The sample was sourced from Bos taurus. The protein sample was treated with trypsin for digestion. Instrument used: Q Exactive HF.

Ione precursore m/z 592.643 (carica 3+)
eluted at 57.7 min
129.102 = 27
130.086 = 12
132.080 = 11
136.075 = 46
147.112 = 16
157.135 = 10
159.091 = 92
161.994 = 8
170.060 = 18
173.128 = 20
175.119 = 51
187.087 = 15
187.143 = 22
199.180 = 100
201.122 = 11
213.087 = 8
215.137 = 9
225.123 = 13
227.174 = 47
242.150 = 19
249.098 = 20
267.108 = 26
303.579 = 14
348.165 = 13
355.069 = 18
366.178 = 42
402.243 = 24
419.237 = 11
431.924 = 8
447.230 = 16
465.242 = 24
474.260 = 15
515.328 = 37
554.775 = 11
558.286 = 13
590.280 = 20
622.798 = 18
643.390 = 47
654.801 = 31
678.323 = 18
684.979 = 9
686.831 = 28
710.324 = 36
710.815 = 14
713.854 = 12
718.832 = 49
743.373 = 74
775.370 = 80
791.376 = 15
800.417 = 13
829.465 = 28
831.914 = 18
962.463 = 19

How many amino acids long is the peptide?
Number of residues: 14.

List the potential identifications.
LLIQEAVWDETM[Oxidation]RR
Match probability: 0.99
Alternative assignments: none found

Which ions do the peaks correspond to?
175.119 -> y1 +R; 590.280 -> y9^2+; 654.801 -> y10^2+ +E; 718.832 -> y11^2+ +Q; 775.370 -> y12^2+ +I; 831.914 -> y13^2+ +L; 227.174 -> b2 +LL; 622.798 -> y10-CH4SO^2+; 686.831 -> y11-CH4SO^2+; 743.373 -> y12-CH4SO^2+; 199.180 -> a2; 159.091 -> imm. W
Probable second peptide in the scan: EHVVPIAVSHNDQIWQIQVR, 4+, precursor 592.82. Ions: 267.108 -> b2; 366.178 -> b3; 402.243 -> y3; 465.242 -> b4; 515.328 -> y4; 643.390 -> y5; 829.465 -> y6